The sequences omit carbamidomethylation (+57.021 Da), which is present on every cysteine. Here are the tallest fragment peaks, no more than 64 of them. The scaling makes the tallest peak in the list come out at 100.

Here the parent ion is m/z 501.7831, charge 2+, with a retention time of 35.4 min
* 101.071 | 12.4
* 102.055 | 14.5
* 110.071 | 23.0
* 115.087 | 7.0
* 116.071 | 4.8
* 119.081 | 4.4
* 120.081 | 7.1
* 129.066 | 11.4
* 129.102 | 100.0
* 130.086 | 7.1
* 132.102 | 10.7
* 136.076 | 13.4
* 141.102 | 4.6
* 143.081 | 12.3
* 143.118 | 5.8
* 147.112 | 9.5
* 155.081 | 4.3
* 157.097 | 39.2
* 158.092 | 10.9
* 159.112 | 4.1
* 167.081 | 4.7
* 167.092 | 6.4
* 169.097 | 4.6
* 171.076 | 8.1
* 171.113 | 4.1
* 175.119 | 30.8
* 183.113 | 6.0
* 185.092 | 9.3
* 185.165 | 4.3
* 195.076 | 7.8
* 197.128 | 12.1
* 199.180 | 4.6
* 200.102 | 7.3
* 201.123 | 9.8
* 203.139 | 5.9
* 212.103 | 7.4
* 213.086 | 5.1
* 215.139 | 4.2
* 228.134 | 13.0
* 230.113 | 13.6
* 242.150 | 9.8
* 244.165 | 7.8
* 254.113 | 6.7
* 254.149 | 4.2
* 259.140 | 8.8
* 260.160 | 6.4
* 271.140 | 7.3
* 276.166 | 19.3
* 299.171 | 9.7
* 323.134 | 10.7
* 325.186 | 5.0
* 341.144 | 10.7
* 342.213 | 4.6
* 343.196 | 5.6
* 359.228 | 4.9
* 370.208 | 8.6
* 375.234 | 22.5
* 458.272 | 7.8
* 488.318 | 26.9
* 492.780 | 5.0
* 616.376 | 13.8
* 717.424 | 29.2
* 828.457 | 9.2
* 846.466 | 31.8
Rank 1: GVETQIVTR [99%]
Mods: none
Formula: C42H75N13O15
Explained intensity: 56%
Cleavages seen: 7 of 8
Order taken from the database: G1-V2
Identified fragments: 101.071 -> immonium Q, 102.055 -> immonium E, 129.102 -> a2, 157.097 -> b2, 158.092 -> y1-NH3, 175.119 -> y1, 183.113 -> int. VT-H2O, 201.123 -> int. VT, 212.103 -> int. TQ-H2O, 230.113 -> int. TQ, 242.150 -> int. QI, 259.140 -> y2-NH3, 276.166 -> y2, 325.186 -> int. TQI-H2O, 343.196 -> int. TQI, 375.234 -> y3, 488.318 -> y4, 492.780 -> parent-H2O^2, 616.376 -> y5, 717.424 -> y6, 846.466 -> y7

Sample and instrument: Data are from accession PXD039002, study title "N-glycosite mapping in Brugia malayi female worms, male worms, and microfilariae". Sample from Brugia malayi. Worm lysis in SDS/DTT, FASP trypsin digestion, optional Fbs1-GYR N-glycopeptide enrichment, PNGase F deglycosylation in 18O water; nanoLC C18 (Aurora 25 cm) 180 min gradient, Q Exactive, top-10 stepped-energy HCD, technical triplicates. Conditions of this sample: material: microfilariae; time: microfilariae; treatment: PNGase F deglycosylation in 18O water; extract: total tryptic peptides (no enrichment). Enzyme: trypsin. Acquisition details: instrument Q Exactive, fragmentation HCD.